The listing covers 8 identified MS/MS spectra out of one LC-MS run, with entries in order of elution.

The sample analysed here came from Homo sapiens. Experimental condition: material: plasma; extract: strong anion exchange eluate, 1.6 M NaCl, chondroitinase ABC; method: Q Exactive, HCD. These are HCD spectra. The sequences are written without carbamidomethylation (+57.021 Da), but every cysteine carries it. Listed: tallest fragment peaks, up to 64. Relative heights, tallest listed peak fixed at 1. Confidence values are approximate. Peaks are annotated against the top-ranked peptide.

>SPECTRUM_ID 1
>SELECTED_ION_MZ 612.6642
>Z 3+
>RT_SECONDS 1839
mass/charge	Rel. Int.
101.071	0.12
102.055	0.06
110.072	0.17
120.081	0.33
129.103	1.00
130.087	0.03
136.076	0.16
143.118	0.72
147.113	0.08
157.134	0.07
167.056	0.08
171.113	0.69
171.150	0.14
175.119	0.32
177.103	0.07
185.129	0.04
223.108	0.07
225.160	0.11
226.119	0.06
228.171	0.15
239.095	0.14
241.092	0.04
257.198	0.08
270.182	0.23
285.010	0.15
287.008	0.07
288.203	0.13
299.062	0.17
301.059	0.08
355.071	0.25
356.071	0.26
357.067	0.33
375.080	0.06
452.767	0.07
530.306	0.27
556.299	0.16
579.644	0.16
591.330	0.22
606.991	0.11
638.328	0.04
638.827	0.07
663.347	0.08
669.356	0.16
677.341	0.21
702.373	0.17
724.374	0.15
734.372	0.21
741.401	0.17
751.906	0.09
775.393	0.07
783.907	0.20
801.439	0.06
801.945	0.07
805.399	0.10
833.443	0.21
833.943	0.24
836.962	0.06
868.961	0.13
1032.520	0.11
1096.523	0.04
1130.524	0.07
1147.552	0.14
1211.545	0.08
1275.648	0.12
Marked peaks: 175.12 [y1], 288.20 [y2], 530.31 [y4], 677.34 [y5], 805.40 [y6], 1096.52 [y9], 1211.55 [y10], 734.37 [y12^2], 783.91 [y13^2], 833.44 [y14^2], 868.96 [y15^2], 579.64 [y15^3], 171.11 [b2], 270.18 [b3], 741.40 [y6-CH4SO], 1032.52 [y9-CH4SO], 1147.55 [y10-CH4SO], 1275.65 [y11-CH4SO], 702.37 [y12-CH4SO^2], 751.91 [y13-CH4SO^2], 775.39 [y13-NH3^2], 801.44 [y14-CH4SO^2], 836.96 [y15-CH4SO^2], 143.12 [a2], 591.33 [prec-CH4SO^3], 606.99 [prec-NH3^3], 101.07 [imm Q], 120.08 [imm F], 801.95 [y14-CH4SO^2 13C], 833.94 [y14^2 13C]
What it could be:
#1 VAVVKKDSGFQM[Oxidation]NQLR 99%
Protein match: Serotransferrin (TF, P02787); Measured neutral mass: 1834.971 Da

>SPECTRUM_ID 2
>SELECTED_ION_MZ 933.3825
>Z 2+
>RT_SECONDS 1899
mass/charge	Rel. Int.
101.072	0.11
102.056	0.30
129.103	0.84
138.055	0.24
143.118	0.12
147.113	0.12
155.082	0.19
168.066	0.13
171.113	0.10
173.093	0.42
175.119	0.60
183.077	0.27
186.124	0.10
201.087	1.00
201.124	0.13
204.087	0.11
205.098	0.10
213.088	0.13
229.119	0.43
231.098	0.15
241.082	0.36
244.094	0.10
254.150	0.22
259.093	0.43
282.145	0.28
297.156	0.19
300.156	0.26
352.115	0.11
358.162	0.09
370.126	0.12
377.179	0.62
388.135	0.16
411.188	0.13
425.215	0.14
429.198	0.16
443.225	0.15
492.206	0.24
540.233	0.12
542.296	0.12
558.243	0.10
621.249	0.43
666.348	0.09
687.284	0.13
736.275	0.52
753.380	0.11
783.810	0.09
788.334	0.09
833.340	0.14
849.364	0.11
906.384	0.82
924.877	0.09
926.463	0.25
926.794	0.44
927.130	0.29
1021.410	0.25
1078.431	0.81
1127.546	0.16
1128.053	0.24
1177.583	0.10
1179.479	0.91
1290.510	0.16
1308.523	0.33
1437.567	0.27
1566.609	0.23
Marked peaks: 175.12 [y1], 377.18 [y3], 492.21 [y4], 621.25 [y5], 736.28 [y6], 849.36 [y7], 906.38 [y8], 1021.41 [y9], 1078.43 [y10], 1179.48 [y11], 1308.52 [y12], 1437.57 [y13], 1566.61 [y14], 783.81 [y14^2], 833.34 [y15^2], 201.09 [b2], 300.16 [b3], 429.20 [b4], 558.24 [b5], 687.28 [b6], 788.33 [b7], 1290.51 [y12-H2O], 183.08 [b2-H2O], 282.15 [b3-H2O], 411.19 [b4-H2O], 540.23 [b5-H2O], 102.06 [a1], 173.09 [a2], 924.88 [prec-NH3^2], 143.12 [int(AV-CO)], 171.11 [int(AV)], 201.12 [int(VE-CO)], 213.09 [int(ET-H2O)], 229.12 [int(VE)], 231.10 [int(ET)], 241.08 [int(EE-H2O)], 259.09 [int(EE)], 358.16 [int(VEE)], 370.13 [int(EEE-H2O)], 388.14 [int(EEE)]
What it could be:
#1 EAVEEETGDGLDEDSDR 99%
Protein match: Prothrombin (F2, P00734); Measured neutral mass: 1864.750 Da

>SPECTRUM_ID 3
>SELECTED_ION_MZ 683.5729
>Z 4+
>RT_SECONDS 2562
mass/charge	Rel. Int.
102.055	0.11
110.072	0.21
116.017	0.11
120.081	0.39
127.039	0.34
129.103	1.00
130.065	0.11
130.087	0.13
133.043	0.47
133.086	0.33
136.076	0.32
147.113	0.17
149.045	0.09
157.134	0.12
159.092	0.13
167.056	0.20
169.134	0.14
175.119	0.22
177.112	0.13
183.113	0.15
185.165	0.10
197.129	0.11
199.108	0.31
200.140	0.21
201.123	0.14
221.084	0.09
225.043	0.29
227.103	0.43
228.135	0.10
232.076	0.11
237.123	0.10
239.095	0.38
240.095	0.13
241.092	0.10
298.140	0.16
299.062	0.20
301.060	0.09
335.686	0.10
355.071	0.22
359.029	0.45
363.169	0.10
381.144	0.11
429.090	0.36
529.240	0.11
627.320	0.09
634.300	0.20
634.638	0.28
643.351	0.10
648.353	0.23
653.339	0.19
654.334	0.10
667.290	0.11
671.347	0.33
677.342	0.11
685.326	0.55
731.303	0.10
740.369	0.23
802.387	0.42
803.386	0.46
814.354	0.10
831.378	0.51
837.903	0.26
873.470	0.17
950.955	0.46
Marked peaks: 363.17 [y3], 677.34 [y5], 873.47 [y7], 802.39 [y13^2], 837.90 [y14^2], 950.96 [y16^2], 634.30 [y16^3], 228.14 [b2], 671.35 [b6], 831.38 [b7], 529.24 [b9^2], 653.34 [b6-H2O], 814.35 [b7-NH3], 200.14 [a2], 643.35 [a6], 803.39 [a7], 298.14 [int(PEA)], 731.30 [int(PTDECK)], 102.06 [imm E], 133.04 [imm C(cam)], 159.09 [imm W], 634.64 [y16^3 13C]
What it could be:
#1 NLREGTCPEAPTDECKPVKWCAL 90%
Protein match: Serotransferrin (TF, P02787); Measured neutral mass: 2730.262 Da

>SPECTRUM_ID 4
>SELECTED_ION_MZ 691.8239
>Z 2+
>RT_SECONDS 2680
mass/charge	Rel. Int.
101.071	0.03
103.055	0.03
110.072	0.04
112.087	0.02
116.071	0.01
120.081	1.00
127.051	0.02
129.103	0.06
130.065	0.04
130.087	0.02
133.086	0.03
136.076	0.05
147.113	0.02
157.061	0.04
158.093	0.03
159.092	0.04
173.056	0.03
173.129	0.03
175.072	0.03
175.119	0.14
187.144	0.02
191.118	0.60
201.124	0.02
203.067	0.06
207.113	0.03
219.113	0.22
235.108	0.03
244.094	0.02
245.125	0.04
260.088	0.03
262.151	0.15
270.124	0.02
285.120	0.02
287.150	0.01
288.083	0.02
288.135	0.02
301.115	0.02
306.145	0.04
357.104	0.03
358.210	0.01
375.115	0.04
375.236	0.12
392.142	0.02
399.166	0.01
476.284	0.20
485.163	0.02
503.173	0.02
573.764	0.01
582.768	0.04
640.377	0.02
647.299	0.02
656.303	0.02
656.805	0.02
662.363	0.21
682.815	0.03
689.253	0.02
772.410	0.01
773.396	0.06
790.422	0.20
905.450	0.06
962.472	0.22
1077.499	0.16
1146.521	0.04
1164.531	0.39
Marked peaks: 175.12 [y1], 262.15 [y2], 375.24 [y3], 476.28 [y4], 662.36 [y5], 790.42 [y6], 905.45 [y7], 962.47 [y8], 1077.50 [y9], 1164.53 [y10], 582.77 [y10^2], 656.30 [y11^2], 219.11 [b2], 306.15 [b3], 158.09 [y1-NH3], 245.13 [y2-NH3], 358.21 [y3-NH3], 772.41 [y6-H2O], 773.40 [y6-NH3], 1146.52 [y10-H2O], 573.76 [y10-H2O^2], 647.30 [y11-H2O^2], 288.14 [b3-H2O], 191.12 [a2], 682.82 [prec-H2O^2], 173.06 [int(DG)], 173.13 [int(LS-CO)], 175.07 [int(SD-CO)], 201.12 [int(LS)], 203.07 [int(SD)], 207.11 [int(FS-CO)], 235.11 [int(FS)], 244.09 [int(DQ)], 260.09 [int(SDG)], 288.08 [int(DGD)], 301.12 [int(GDQ)], 375.12 [int(SDGD)], 101.07 [imm Q], 112.09 [imm R-NH3], 120.08 [imm F], 159.09 [imm W], 656.81 [y11^2 13C]
What it could be:
#1 AFSDGDQWTLSR 99%
Measured neutral mass: 1381.633 Da

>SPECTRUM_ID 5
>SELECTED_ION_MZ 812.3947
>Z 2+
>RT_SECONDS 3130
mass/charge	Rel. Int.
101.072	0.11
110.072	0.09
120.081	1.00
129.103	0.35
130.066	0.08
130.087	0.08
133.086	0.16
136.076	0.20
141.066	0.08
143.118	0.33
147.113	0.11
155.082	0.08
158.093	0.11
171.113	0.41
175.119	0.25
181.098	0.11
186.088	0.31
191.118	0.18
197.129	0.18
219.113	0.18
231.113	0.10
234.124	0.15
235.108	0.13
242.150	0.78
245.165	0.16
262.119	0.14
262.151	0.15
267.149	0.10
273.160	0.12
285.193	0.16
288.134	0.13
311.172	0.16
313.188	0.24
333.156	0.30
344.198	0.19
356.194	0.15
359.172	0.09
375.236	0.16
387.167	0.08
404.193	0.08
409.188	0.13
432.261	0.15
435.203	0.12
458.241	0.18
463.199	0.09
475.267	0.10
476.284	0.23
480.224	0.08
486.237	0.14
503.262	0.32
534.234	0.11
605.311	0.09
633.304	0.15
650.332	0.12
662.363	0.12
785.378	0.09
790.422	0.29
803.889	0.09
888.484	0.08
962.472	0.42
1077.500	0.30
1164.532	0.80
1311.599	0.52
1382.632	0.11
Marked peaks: 175.12 [y1], 262.15 [y2], 375.24 [y3], 476.28 [y4], 662.36 [y5], 790.42 [y6], 962.47 [y8], 1077.50 [y9], 1164.53 [y10], 1311.60 [y11], 1382.63 [y12], 242.15 [b3], 313.19 [b4], 158.09 [y1-NH3], 101.07 [a2], 285.19 [a4], 143.12 [int(GL-CO)], 171.11 [int(GL)], 191.12 [int(AF-CO)], 219.11 [int(AF)], 235.11 [int(FS)], 288.13 [int(WT)], 120.08 [imm F]
What it could be:
#1 AGLAFSDGDQWTLSR 99%
Measured neutral mass: 1622.775 Da

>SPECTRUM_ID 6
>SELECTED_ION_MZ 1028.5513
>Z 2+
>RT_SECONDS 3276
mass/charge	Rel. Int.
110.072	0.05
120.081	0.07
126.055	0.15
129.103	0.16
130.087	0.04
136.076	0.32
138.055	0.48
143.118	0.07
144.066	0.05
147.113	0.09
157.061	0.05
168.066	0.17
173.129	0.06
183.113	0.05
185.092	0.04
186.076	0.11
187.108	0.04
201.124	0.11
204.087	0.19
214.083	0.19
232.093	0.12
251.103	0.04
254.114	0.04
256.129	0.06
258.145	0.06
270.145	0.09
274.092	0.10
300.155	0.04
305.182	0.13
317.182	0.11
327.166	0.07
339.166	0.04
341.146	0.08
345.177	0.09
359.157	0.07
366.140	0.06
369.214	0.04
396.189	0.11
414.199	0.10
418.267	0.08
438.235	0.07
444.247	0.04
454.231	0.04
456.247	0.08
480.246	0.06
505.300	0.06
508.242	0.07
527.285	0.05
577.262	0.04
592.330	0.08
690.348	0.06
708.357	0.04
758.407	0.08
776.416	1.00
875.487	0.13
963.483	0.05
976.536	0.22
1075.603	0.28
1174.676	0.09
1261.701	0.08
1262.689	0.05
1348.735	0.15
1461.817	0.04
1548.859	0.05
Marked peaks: 147.11 [y1], 305.18 [y3], 418.27 [y4], 505.30 [y5], 592.33 [y6], 776.42 [y8], 875.49 [y9], 976.54 [y10], 1075.60 [y11], 1174.68 [y12], 1261.70 [y13], 1348.74 [y14], 1461.82 [y15], 1548.86 [y16], 232.09 [b3], 345.18 [b4], 508.24 [b5], 708.36 [b7], 129.10 [y1-H2O], 130.09 [y1-NH3], 758.41 [y8-H2O], 157.06 [b2-H2O], 214.08 [b3-H2O], 327.17 [b4-H2O], 577.26 [b6-H2O], 690.35 [b7-H2O], 963.48 [b10-H2O], 317.18 [a4], 480.25 [a5], 173.13 [int(SL-CO)], 183.11 [int(SL-H2O)], 185.09 [int(PS)], 187.11 [int(SV)], 201.12 [int(SL)], 251.10 [int(YS)], 258.15 [int(SGL)], 359.16 [int(PSSS)], 136.08 [imm Y]
What it could be:
#1 SSGLYSLSSVVTVPSSSLGTK 99%
Protein match: Immunoglobulin heavy constant gamma 4 (IGHG4, P01861); Measured neutral mass: 2055.088 Da

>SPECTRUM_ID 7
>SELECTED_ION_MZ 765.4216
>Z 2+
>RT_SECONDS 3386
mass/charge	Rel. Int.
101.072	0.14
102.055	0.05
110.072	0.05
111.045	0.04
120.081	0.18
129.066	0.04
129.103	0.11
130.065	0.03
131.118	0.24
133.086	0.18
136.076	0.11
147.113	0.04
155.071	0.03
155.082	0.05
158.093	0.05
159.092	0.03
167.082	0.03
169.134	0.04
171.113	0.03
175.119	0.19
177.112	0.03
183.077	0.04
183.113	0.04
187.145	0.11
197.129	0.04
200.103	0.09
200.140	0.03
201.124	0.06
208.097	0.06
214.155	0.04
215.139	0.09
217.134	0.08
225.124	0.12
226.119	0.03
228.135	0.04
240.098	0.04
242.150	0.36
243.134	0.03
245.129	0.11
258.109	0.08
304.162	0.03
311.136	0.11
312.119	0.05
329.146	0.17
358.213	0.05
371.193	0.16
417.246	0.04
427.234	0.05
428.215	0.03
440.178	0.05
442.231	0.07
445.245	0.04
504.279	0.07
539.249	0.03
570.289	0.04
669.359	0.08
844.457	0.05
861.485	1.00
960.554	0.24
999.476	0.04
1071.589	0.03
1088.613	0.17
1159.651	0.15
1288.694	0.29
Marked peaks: 175.12 [y1], 304.16 [y2], 417.25 [y3], 504.28 [y4], 861.49 [y7], 960.55 [y8], 1088.61 [y9], 1159.65 [y10], 1288.69 [y11], 242.15 [b2], 371.19 [b3], 442.23 [b4], 570.29 [b5], 669.36 [b6], 158.09 [y1-NH3], 844.46 [y7-NH3], 1071.59 [y9-NH3], 225.12 [b2-NH3], 214.16 [a2], 169.13 [int(VP-CO)], 183.11 [int(LS-H2O)], 197.13 [int(VP)], 200.10 [int(AQ)], 200.14 [int(QV-CO)], 201.12 [int(LS)], 215.14 [int(LE-CO)], 217.13 [int(PF-CO)], 228.14 [int(QV)], 240.10 [int(QE-H2O)], 243.13 [int(LE)], 245.13 [int(PF)], 258.11 [int(QE)], 311.14 [int(QEA-H2O)], 329.15 [int(QEA)], 358.21 [int(PFL)], 428.22 [int(EAQV)], 445.25 [int(PFLS)], 101.07 [imm Q], 102.06 [imm E], 120.08 [imm F]
What it could be:
#1 LQEAQVPFLSLER 99%
Protein match: Coagulation factor XII (F12, P00748); Measured neutral mass: 1528.829 Da

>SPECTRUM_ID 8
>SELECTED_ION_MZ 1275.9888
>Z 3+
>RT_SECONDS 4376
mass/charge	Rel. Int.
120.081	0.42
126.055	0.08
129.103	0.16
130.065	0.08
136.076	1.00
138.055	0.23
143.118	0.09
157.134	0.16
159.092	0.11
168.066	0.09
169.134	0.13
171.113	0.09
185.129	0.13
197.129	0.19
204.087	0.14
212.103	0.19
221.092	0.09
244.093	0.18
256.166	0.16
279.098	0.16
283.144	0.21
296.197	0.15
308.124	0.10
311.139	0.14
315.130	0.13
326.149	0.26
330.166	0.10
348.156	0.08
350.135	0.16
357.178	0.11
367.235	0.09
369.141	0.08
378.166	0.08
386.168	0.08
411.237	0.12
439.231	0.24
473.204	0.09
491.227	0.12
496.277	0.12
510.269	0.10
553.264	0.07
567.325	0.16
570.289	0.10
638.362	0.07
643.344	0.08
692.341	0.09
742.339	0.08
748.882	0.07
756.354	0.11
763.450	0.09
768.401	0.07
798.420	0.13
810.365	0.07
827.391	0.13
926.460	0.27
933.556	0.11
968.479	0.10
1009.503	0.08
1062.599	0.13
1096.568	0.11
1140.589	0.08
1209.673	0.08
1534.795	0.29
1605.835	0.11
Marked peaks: 473.20 [y4], 968.48 [y9], 1096.57 [y10], 1534.80 [y14], 1605.84 [y15], 185.13 [b2], 256.17 [b3], 570.29 [b6], 756.35 [b8], 827.39 [b9], 926.46 [b10], 1140.59 [b12], 308.12 [y3-H2O], 553.26 [b6-NH3], 810.37 [b9-NH3], 1009.50 [b11-H2O], 157.13 [a2], 143.12 [int(AV-CO)], 169.13 [int(PV-CO)], 171.11 [int(AV)], 197.13 [int(PV)], 212.10 [int(PN)], 221.09 [int(YG)], 244.09 [int(NE)], 279.10 [int(YD)], 283.14 [int(FY-CO)], 296.20 [int(PVV)], 311.14 [int(FY)], 315.13 [int(ANE)], 326.15 [int(PNN)], 330.17 [int(TLD)], 348.16 [int(AEF)], 350.14 [int(YDA)], 357.18 [int(ADAV)], 367.24 [int(PVVA)], 378.17 [int(VYD)], 386.17 [int(AANE)], 439.23 [int(PNNL)], 496.28 [int(PVVAE)], 567.33 [int(PNNLK)], 643.34 [int(PVVAEF)], 120.08 [imm F], 136.08 [imm Y]
What it could be:
#1 AIAANEADAVTLDAGLVYDAYLAPNNLKPVVAEFYGS 90%
Protein match: Serotransferrin (TF, P02787); Measured neutral mass: 3824.945 Da